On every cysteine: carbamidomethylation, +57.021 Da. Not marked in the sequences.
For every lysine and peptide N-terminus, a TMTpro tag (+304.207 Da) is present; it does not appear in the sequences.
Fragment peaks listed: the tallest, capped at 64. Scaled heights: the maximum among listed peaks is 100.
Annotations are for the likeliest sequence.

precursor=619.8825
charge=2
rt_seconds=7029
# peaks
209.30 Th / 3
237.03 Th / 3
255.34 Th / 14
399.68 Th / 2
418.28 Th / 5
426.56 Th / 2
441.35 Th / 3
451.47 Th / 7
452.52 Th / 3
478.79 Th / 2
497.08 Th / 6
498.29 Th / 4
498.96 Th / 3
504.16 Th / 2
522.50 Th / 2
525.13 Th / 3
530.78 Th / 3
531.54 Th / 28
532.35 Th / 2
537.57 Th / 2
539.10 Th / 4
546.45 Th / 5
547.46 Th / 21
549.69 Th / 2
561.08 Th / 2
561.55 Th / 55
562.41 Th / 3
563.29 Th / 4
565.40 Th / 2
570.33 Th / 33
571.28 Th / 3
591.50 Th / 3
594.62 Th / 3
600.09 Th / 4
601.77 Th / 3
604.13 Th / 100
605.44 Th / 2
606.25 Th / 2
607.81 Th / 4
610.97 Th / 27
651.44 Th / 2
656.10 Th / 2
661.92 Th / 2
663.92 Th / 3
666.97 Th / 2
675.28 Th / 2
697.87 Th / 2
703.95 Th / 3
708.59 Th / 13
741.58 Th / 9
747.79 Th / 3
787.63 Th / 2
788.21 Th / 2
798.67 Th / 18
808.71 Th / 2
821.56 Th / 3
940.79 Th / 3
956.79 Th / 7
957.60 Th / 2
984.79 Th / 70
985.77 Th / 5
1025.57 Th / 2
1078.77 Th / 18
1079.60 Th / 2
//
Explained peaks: 255.34: y2+ | 441.35: y3+ | 708.59: y6+ | 821.56: y7+ | 418.28: b1+ | 531.54: b2+ | 741.58: b4+ | 798.67: b5+ | 984.79: b6+ | 561.55: b7++ | 956.79: a6+ | 610.97: parent-H2O++ | 532.35: b2+ 13C | 985.77: b6+ 13C
Peptide candidates: {"LIPLGWHV": "99%"}
Monoisotopic mass: 1237.7508 Da | Share of listed intensity explained: 46% | Cleavages seen: 6 of 7 | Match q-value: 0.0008 | Source protein: Retinoschisin (Rs1, Q9Z1L4) | Location: 201-208 | Species: Mus musculus | Specificity: one end was not made by the enzyme | Order not shown by the fragments: P3-L4

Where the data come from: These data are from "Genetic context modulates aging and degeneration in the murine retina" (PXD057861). In terms of species, the sample is from Mus musculus. The proteins had been digested by trypsin. Mass spectrometer: Orbitrap Eclipse. Fragmentation method: CID. Fragments were measured at unit resolution, so match them within 0.5 m/z.